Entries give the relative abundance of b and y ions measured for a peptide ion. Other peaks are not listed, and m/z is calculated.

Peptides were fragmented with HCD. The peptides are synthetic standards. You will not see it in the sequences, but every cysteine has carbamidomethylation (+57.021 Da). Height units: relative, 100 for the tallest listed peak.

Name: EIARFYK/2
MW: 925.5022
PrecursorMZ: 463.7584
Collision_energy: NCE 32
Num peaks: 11
147.113 39 y1+
243.134 5 b2+
310.176 13 y2+
399.237 13 y6++
457.245 5 y3+
470.272 17 b4+
613.346 9 y4+
617.341 19 b5+
684.383 100 y5+
780.404 28 b6+
797.467 14 y6+

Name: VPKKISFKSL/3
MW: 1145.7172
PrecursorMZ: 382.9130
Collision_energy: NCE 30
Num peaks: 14
132.102 11 y1+
197.128 5 b2+
219.134 31 y2+
347.229 15 y3+
411.758 6 y7++
453.318 1 b4+
464.803 4 b8++
475.805 23 y8++
494.297 8 y4+
524.332 100 y9++
581.329 20 y5+
694.413 17 y6+
822.508 36 y7+
950.603 8 y8+

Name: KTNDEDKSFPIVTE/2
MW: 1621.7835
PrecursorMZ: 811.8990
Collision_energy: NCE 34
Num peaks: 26
148.060 32 y1+
230.150 12 b2+
249.108 100 y2+
344.193 6 b3+
348.177 14 y3+
459.220 25 b4+
459.712 2 b8++
461.261 1 y4+
533.246 16 b9++
558.313 25 y5+
581.772 25 b10++
588.262 9 b5+
638.314 25 b11++
687.849 15 b12++
703.289 34 b6+
705.382 4 y6+
738.372 5 b13++
831.384 21 b7+
918.416 7 b8+
920.509 1 y8+
1065.485 37 b9+
1162.537 3 b10+
1164.578 7 y10+
1275.622 8 b11+
1374.690 4 b12+
1393.648 1 y12+

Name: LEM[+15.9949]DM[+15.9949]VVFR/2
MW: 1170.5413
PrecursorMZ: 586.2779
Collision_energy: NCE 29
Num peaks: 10
175.119 65 y1+
243.134 100 b2+
322.187 99 y2+
390.169 30 b3+
421.256 83 y3+
465.215 60 y7++
520.324 60 y4+
667.360 29 y5+
782.387 78 y6+
929.422 79 y7+

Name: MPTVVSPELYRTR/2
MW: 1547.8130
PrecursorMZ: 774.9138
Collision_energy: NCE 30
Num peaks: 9
175.119 20 y1+
330.148 40 b3+
429.217 40 b4+
528.285 20 b5+
660.867 40 y11++
709.394 100 y12++
934.510 60 y7+
1021.543 80 y8+
1120.611 40 y9+

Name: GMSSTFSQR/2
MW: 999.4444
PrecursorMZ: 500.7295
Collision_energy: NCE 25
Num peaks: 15
175.119 5 y1+
189.069 40 b2+
276.101 16 b3+
303.178 4 y2+
319.666 4 y5++
363.133 1 b4+
363.182 1 y6++
390.210 20 y3+
406.698 7 y7++
464.181 2 b5+
472.219 2 y8++
537.278 35 y4+
638.326 35 y5+
725.358 35 y6+
812.390 100 y7+

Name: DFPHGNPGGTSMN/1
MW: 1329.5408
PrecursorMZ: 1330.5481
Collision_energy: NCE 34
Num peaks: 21
263.103 8 b2+
264.101 4 y2+
360.155 6 b3+
452.181 3 y4+
497.214 19 b4+
509.202 3 y5+
554.236 30 b5+
566.224 2 y6+
663.277 100 y7+
668.279 79 b6+
765.331 5 b7+
777.320 6 y8+
822.353 6 b8+
834.341 5 y9+
879.374 6 b9+
971.400 10 y10+
980.422 4 b10+
1067.454 3 b11+
1068.453 29 y11+
1198.495 6 b12+
1215.521 4 y12+

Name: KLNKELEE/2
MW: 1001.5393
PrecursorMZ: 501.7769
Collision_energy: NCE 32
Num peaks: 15
148.060 100 y1+
242.186 25 b2+
277.103 25 y2+
307.187 7 b5++
356.229 34 b3+
363.729 16 b6++
390.187 9 y3+
428.250 48 b7++
484.324 18 b4+
613.367 30 b5+
647.325 27 y5+
726.451 45 b6+
761.368 95 y6+
855.493 41 b7+
874.452 89 y7+

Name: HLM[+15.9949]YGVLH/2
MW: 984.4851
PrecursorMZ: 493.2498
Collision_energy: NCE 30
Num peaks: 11
156.077 100 y1+
251.150 34 b2+
269.161 26 y2+
398.186 4 b3+
425.251 2 y4+
588.314 7 y5+
618.270 5 b5+
717.339 26 b6+
735.349 15 y6+
830.423 22 b7+
848.433 7 y7+

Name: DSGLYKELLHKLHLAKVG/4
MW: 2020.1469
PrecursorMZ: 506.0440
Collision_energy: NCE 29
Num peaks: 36
175.108 5 y2+
203.066 14 b2+
244.166 4 y5++
260.088 4 b3+
303.203 3 y3+
312.695 2 y6++
334.878 6 y9+++
369.237 1 y7++
372.573 6 y10+++
373.172 2 b4+
374.240 5 y4+
397.190 1 b7++
410.268 8 y11+++
433.285 5 y8++
453.282 1 y12+++
487.324 5 y5+
495.980 9 y13+++
512.284 7 b13+++
549.979 3 b14+++
550.335 43 y14+++
558.356 13 y10++
588.029 11 y15+++
607.037 100 y16+++
614.898 4 y11++
616.356 4 b16+++
624.383 4 y6+
636.047 16 y17+++
642.851 2 b11++
679.419 8 y12++
737.467 3 y7+
743.467 4 y13++
767.922 2 b13++
793.373 7 b7+
824.998 3 y14++
865.562 1 y8+
906.457 6 b8+

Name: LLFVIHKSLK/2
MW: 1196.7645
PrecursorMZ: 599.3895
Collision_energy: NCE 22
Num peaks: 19
147.113 16 y1+
227.175 29 b2+
260.197 5 y2+
347.229 12 y3+
374.244 23 b3+
412.771 3 y7++
473.312 16 b4+
475.324 10 y4+
486.305 100 y8++
526.337 6 b9++
542.847 15 y9++
586.396 7 b5+
612.383 25 y5+
723.455 7 b6+
725.467 31 y6+
824.535 24 y7+
851.550 7 b7+
971.604 36 y8+
1051.666 7 b9+

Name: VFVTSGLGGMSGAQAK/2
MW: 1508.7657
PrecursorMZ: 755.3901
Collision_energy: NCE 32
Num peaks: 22
147.113 9 y1+
218.150 7 y2+
247.144 100 b2+
346.208 24 y3+
417.246 5 y4+
447.260 7 b4+
474.267 14 y5+
532.264 2 y12++
534.292 2 b5+
561.299 21 y6+
591.314 5 b6+
632.322 2 y14++
692.340 9 y7+
704.398 3 b7+
749.361 22 y8+
806.383 80 y9+
818.441 2 b9+
919.467 18 y10+
976.488 41 y11+
1063.520 47 y12+
1164.568 62 y13+
1263.636 19 y14+